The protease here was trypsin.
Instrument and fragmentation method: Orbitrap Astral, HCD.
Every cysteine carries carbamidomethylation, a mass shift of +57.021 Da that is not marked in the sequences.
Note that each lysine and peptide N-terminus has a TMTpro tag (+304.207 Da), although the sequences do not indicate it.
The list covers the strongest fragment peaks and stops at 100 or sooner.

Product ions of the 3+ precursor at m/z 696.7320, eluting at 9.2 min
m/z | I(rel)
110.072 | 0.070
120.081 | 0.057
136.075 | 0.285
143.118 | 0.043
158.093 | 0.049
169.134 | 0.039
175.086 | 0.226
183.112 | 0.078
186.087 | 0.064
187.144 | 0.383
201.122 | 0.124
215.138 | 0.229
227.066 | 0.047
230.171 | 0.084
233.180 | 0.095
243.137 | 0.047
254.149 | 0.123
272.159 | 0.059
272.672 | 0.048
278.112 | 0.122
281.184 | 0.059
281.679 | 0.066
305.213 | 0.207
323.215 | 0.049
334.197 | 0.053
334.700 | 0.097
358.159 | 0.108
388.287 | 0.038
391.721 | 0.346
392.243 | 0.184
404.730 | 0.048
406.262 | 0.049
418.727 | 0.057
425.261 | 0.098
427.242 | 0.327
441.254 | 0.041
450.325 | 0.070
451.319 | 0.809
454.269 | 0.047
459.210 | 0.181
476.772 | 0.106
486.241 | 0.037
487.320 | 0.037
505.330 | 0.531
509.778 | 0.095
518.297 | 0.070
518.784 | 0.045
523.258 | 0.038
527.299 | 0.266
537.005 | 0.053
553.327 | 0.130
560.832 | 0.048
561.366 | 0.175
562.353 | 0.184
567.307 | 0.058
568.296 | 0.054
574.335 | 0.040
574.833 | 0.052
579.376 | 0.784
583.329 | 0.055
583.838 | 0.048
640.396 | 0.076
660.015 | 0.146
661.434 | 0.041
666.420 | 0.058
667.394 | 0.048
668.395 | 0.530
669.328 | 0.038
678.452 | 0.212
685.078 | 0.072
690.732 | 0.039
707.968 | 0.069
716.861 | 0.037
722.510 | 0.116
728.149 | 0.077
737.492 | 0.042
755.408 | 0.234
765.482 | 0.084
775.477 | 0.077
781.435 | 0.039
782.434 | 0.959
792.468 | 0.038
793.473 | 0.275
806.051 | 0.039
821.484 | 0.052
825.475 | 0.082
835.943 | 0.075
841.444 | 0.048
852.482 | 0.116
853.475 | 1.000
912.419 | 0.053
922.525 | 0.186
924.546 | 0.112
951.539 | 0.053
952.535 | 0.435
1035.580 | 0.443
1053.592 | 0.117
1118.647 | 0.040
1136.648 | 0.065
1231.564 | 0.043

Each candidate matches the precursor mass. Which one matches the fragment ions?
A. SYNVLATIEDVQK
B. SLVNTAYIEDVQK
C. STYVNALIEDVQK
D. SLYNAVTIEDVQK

Pick D, SLYNAVTIEDVQK. b and y ions with a match: 11 for A, 10 for B, 10 for C and 15 for D.

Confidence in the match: almost certain, 99%
Fragment assignments:
ion	m/z
y1	451.319
y2	579.376
y3	678.452
y4	793.473
y5	922.525
y6	1035.580
y6++	518.297
y7	1136.648
b1	392.243
b2	505.330
b3	668.395
b4	782.434
b5	853.475
b6	952.535
b7	1053.592
y2-H2O	561.366
y2-NH3	562.353
y2-NH3++	281.679
y3-NH3	661.434
y4-H2O	775.477
y7-H2O	1118.647
b2-H2O	487.320
a3	640.396
a5	825.475
a6	924.546
precursor-H2O+++	690.732
internal NA-CO	158.093
internal VT-H2O	183.112
internal NA	186.087
internal TI-CO	187.144
internal VT	201.122
internal TI	215.138
internal AVT-H2O	254.149
internal AVT	272.159
internal YN	278.112
internal IED	358.159
internal TIED	459.210
Imm-Y	136.075
intact tag	305.213